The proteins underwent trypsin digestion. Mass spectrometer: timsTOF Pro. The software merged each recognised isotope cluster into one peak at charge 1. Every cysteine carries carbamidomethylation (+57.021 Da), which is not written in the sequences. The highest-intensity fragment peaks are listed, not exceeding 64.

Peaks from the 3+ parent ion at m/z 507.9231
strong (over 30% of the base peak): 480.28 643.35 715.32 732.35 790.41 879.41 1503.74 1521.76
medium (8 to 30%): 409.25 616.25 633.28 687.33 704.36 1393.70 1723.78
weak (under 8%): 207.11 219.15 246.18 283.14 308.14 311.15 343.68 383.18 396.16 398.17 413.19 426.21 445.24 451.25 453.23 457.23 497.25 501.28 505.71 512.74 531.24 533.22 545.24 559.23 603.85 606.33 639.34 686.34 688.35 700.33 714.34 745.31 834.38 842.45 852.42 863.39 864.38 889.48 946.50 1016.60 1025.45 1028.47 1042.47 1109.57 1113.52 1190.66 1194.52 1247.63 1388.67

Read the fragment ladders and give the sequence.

The precursor appears at m/z 507.9231 with charge 3+; its neutral mass is 1520.747 Da.

Starting from water plus a proton (19.018), the y series reads from the C-terminus:
y2 246.18: +227.16 = perhaps K + V (order unknown)
y3 409.25: +163.07 = Y
y4 480.28: +71.03 = A
y5 643.35: +163.07 = Y
y6 790.41: +147.06 = F
y7 889.48: +99.07 = V
y8 946.50: +57.02 = G
y9 1109.57: +163.07 = Y
y11 1393.70: +284.13 = perhaps F + H (order unknown)
Last y -> MH+ (whole peptide): 128.05 = Q

The b ladder begins at 1.007 (a proton) and is read from the N-terminus:
b? 413.19: +412.18 = a gap (residues unknown)
b? 633.28: +220.09 = perhaps G + Y (order unknown)
b? 732.35: +99.07 = V
b? 879.41: +147.06 = F
b? 1042.47: +163.06 = Y
b? 1113.52: +71.05 = A
Going from the last b ion to the whole peptide (MH+ minus water): 390.22 = a gap (residues unknown)

That gives Q[284.13]YGVFYAY[227.16]; these steps do not settle the rest.

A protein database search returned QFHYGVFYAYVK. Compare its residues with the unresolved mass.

FH accounts for the 284.13 gap (calc. 284.127).
VK accounts for the 227.16 gap (calc. 227.163).
The peptide's calculated mass is 1520.745 Da.

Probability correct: 99%
Identified fragments: {"643.35": "y5", "790.41": "y6", "715.32": "b6-NH3", "732.35": "b6", "480.28": "y4", "1521.76": "precursor", "879.41": "b7", "616.25": "b5-NH3", "633.28": "b5", "704.36": "a6", "1393.70": "y11", "409.25": "y3", "889.48": "y7", "559.23": "b4-NH3", "946.50": "y8", "1042.47": "b8", "413.19": "b3", "714.34": "b6-H2O", "396.16": "b3-NH3", "1113.52": "b9", "1109.57": "y9", "545.24": "int. FYAY", "1025.45": "b8-NH3", "398.17": "int. YAY", "308.14": "b5-H2O²⁺", "512.74": "b8-H2O²⁺", "246.18": "y2", "445.24": "y7²⁺"}